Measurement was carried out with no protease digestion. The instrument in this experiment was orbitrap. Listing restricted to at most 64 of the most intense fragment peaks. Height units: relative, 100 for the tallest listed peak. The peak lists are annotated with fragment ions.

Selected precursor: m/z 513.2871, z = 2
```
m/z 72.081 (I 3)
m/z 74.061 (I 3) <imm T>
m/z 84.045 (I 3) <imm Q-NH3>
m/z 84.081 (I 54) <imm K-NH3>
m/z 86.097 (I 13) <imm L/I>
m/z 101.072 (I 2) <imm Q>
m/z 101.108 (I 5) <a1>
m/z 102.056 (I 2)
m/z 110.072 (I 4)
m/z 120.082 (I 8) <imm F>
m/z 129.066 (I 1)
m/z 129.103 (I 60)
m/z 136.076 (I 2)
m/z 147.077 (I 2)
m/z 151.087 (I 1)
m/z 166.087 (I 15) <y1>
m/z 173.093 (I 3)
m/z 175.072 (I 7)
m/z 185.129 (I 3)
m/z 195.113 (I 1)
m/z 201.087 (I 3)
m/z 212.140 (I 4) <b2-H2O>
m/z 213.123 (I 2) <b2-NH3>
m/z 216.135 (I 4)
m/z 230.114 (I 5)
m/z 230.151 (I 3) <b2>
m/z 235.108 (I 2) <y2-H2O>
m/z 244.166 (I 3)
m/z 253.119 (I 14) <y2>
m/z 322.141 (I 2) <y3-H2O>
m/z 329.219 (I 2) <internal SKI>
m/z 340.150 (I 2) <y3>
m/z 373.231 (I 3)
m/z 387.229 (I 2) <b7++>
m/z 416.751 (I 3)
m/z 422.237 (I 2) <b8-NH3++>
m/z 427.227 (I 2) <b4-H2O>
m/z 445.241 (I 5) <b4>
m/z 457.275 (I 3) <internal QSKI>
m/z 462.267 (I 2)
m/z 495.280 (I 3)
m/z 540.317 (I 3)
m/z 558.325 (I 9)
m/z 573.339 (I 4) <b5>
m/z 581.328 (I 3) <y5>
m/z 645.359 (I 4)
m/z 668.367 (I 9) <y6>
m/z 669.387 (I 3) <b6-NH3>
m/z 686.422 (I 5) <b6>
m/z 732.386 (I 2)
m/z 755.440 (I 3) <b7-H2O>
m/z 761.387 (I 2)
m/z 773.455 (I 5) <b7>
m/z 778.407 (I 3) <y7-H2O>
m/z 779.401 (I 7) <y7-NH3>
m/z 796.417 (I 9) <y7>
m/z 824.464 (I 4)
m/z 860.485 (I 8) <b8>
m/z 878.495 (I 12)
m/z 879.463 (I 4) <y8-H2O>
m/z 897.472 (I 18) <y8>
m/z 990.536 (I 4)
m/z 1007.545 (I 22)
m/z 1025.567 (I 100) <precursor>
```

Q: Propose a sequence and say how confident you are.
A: KTQSKISSF 99%

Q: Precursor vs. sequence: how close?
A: The error is +4.2 ppm relative to the theoretical m/z of 513.2849.